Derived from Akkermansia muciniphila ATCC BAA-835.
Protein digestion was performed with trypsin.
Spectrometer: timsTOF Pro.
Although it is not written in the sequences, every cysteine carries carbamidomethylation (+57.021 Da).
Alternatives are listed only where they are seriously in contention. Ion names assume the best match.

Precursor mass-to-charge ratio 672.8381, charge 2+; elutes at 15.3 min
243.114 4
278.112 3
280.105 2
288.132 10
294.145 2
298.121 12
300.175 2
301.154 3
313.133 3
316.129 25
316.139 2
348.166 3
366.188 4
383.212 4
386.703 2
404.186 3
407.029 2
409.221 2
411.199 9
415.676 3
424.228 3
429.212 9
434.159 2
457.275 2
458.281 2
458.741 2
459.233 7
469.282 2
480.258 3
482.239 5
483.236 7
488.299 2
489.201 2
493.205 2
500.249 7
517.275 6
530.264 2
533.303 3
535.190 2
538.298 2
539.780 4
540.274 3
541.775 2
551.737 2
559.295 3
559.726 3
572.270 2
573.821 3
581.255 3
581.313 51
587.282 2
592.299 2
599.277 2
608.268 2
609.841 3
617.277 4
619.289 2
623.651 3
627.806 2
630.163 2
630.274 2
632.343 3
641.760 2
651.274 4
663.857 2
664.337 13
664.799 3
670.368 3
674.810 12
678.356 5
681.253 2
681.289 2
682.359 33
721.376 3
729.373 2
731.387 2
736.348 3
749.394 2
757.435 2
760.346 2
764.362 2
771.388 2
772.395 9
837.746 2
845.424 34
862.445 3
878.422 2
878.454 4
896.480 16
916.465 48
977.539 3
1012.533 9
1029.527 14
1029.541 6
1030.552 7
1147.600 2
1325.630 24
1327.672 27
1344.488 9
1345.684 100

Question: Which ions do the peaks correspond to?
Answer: y3 383.212, y5 581.313, y6 682.359, y7 845.424, y8 916.465, y8^2 458.741, y9 1029.541, b2 316.129, b3 429.212, b4 500.249, b6 764.362, y3-NH3 366.188, y9-NH3 1012.533, b2-H2O 298.121, b3-H2O 411.199, b4-H2O 482.239, a2 288.132, y9 iso1 1030.552

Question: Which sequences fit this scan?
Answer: EWIAYTPTAHR (confidence 99%)